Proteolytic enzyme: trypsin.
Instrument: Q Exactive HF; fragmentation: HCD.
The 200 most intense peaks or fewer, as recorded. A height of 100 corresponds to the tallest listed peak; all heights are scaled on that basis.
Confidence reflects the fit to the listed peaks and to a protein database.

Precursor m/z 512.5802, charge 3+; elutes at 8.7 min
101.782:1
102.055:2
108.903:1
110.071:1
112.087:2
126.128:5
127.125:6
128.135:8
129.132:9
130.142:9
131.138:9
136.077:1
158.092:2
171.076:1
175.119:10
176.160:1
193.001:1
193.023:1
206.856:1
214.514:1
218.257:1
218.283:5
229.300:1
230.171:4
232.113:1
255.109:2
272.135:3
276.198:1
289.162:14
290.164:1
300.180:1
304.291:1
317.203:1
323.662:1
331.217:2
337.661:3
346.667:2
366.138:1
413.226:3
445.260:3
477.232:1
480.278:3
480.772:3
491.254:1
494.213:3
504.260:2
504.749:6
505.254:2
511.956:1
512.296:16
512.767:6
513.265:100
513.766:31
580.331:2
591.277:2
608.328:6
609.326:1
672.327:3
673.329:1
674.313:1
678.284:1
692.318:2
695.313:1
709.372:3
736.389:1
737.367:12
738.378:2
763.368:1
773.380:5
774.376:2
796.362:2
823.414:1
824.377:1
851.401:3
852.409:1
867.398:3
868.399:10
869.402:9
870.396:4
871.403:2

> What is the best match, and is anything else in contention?
1) (+229.16)-SC(+57.02)NTATC(+57.02)VTHR | 0.99

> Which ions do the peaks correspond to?
110.071 [imm H], 112.087 [imm R-NH3], 126.128 [reporter], 127.125 [reporter], 128.135 [reporter], 129.132 [reporter], 130.142 [reporter], 131.138 [reporter], 158.092 [y1-NH3], 175.119 [y1], 230.171 [tag ion], 317.203 [b1], 413.226 [y3], 477.232 [b2], 591.277 [b3], 672.327 [y5], 673.329 [y5 iso1], 674.313 [b4-H2O], 692.318 [b4], 763.368 [b5], 773.380 [y6], 774.376 [y6 iso1]